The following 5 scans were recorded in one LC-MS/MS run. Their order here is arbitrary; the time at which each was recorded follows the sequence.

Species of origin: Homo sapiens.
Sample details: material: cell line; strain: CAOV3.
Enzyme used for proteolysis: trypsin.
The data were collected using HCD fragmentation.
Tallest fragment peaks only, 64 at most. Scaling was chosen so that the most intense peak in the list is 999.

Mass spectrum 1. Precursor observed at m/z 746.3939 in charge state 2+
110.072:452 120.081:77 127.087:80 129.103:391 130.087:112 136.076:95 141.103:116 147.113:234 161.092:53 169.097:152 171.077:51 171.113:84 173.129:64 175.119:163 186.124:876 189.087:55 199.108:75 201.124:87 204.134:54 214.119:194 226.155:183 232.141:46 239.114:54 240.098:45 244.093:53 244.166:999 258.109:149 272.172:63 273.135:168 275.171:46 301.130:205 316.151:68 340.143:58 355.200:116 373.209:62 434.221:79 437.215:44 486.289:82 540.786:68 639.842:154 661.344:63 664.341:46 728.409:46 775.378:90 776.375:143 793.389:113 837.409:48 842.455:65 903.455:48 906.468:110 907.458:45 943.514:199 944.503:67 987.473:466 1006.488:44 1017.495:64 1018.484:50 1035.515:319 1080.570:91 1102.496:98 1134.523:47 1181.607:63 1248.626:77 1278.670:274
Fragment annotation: y1 = 147.113, y2 = 244.166, y3 = 373.209, y4 = 486.289, y6 = 728.409, y7 = 842.455, y8 = 943.514, y9 = 1080.570, y9^2 = 540.786, y10 = 1181.607, y11 = 1278.670, y11^2 = 639.842, b2 = 214.119, b9 = 1006.488, b11 = 1248.626, y1-H2O = 129.103, y1-NH3 = 130.087, y2-H2O = 226.155, y3-H2O = 355.200, b12-H2O^2 = 664.341, a2 = 186.124, internal-PT-CO = 171.113, internal-PT = 199.108, internal-TH = 239.114, internal-PTHT = 437.215, immonium H = 110.072
Assignment: NVPTHTNLELEPK
Estimated confidence: 0.99
Close rivals: none in contention
RT: 65.5 min

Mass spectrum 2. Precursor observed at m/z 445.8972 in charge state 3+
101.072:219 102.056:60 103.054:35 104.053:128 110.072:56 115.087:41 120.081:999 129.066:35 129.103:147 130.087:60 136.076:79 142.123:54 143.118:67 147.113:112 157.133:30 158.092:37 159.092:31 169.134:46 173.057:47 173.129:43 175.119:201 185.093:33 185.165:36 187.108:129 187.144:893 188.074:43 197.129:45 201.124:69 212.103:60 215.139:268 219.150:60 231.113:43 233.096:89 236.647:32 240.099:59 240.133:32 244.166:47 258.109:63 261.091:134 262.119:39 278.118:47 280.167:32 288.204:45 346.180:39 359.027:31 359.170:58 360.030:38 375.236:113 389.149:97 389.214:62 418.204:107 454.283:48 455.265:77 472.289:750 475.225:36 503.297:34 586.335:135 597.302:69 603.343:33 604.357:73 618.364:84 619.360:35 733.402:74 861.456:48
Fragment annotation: y1 = 175.119, y2 = 288.204, y3 = 375.236, y4 = 472.289, y4^2 = 236.647, y5 = 586.335, y6 = 733.402, y7 = 861.456, b2 = 215.139, b3 = 346.180, b4 = 475.225, y1-NH3 = 158.092, y4-H2O = 454.283, y4-NH3 = 455.265, b2-H2O = 197.129, a2 = 187.144, internal-SL-CO = 173.129, internal-PS = 185.093, internal-SL = 201.124, internal-NP = 212.103, internal-ME-CO = 233.096, internal-EQ-H2O = 240.099, internal-EQ = 258.109, internal-ME = 261.091, internal-FN = 262.119, internal-FNP = 359.170, internal-MEQ = 389.149, immonium Q = 101.072, immonium E = 102.056, immonium M = 104.053, immonium F = 120.081
Assignment: TIMEQFNPSLR
Estimated confidence: 0.99
Close rivals: none in contention
RT: 126.6 min

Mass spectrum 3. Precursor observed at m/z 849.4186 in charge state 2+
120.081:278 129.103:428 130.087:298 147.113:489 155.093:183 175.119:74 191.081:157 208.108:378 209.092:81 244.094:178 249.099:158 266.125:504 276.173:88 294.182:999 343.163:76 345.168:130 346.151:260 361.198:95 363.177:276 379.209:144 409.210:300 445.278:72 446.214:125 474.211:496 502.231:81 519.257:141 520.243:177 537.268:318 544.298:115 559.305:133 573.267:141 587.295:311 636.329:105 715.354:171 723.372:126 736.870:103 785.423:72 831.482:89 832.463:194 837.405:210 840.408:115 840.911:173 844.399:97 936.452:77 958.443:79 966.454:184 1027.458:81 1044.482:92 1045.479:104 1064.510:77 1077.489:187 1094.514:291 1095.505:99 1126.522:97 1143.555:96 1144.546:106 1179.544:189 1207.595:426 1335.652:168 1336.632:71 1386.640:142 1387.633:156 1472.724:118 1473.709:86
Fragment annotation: y1 = 147.113, y2 = 294.182, y3 = 409.210, y4 = 537.268, y5 = 636.329, y6 = 723.372, y7 = 837.405, y8 = 966.454, y9 = 1094.514, y10 = 1207.595, y11 = 1335.652, y12 = 1472.724, y12^2 = 736.870, b3 = 363.177, y1-H2O = 129.103, y1-NH3 = 130.087, y2-H2O = 276.173, y4-H2O = 519.257, y4-NH3 = 520.243, y9-NH3 = 1077.489, b2-H2O = 208.108, b2-NH3 = 209.092, b3-H2O = 345.168, b3-NH3 = 346.151, b4-NH3 = 474.211, b5-NH3 = 587.295, b6-NH3 = 715.354, b7-NH3 = 844.399, b8-NH3 = 958.443, b9-H2O = 1044.482, b9-NH3 = 1045.479, b10-H2O = 1143.555, b10-NH3 = 1144.546, b12-H2O = 1386.640, b12-NH3 = 1387.633, parent-H2O^2 = 840.408, parent-NH3^2 = 840.911, internal-EN = 244.094, internal-HQ = 266.125, internal-VQD = 343.163, internal-HQI = 379.209, immonium F = 120.081
Assignment: QPHQIQENSVQDFK
Estimated confidence: 0.99
Close rivals: none in contention
RT: 45.2 min

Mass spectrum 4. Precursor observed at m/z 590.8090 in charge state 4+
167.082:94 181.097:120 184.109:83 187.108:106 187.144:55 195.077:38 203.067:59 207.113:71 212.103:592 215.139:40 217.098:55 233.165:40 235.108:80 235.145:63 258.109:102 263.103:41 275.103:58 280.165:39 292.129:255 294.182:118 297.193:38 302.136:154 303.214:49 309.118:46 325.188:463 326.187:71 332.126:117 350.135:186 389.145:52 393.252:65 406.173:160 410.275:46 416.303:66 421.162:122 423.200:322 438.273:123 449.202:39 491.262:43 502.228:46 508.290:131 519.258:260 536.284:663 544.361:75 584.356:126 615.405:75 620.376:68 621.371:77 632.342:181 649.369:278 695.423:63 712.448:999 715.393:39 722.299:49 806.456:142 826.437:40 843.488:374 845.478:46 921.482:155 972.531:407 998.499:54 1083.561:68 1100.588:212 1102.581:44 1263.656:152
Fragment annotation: y2 = 303.214, y3 = 416.303, y4 = 544.361, y6 = 712.448, y7 = 843.488, y8 = 972.531, y9 = 1100.588, y10 = 1263.656, b2 = 212.103, b4 = 423.200, b5 = 536.284, b6 = 649.369, b9 = 998.499, y6-NH3 = 695.423, y9-NH3 = 1083.561, b2-NH3 = 195.077, b3-NH3 = 292.129, b4-NH3 = 406.173, b5-NH3 = 519.258, a2 = 184.109, a5 = 508.290, a6 = 621.371, internal-SD = 203.067, internal-FS-CO = 207.113, internal-FS-H2O = 217.098, internal-FS = 235.108, internal-QE = 258.109, internal-SDV = 302.136, internal-PNL = 325.188, internal-FSD-H2O = 332.126, internal-FSD = 350.135, internal-PNLL = 438.273, internal-FSDV = 449.202
Assignment: PNPNLLFSDVYQEMPAQLRK
Estimated confidence: 0.99
Close rivals: none in contention
RT: 207.1 min

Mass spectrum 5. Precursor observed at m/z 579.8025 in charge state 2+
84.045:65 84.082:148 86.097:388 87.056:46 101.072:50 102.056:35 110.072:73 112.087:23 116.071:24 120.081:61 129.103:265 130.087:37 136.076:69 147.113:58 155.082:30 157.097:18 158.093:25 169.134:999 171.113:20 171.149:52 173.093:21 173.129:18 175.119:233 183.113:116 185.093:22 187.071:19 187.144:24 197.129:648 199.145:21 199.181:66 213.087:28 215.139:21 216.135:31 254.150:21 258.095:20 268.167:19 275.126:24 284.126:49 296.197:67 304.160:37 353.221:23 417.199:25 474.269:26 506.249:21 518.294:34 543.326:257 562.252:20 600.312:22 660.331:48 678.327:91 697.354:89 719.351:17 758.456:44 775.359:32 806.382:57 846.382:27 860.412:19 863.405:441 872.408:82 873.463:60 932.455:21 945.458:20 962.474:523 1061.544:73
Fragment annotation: y1 = 175.119, y2 = 304.160, y4 = 518.294, y5 = 678.327, y6 = 806.382, y7 = 863.405, y8 = 962.474, y9 = 1061.544, b2 = 197.129, b3 = 296.197, b4 = 353.221, y1-NH3 = 158.093, y7-NH3 = 846.382, a2 = 169.134, internal-VG-CO = 129.103, internal-VG = 157.097, internal-VV-CO = 171.149, internal-TI-CO = 187.144, internal-VV = 199.145, internal-TI = 215.139, immonium E-H2O = 84.045, immonium L/I = 86.097, immonium Q = 101.072, immonium E = 102.056, immonium R-NH3 = 112.087
Assignment: PVVGQC(+57.02)TIER
Estimated confidence: 0.99
Close rivals: none in contention
RT: 45.3 min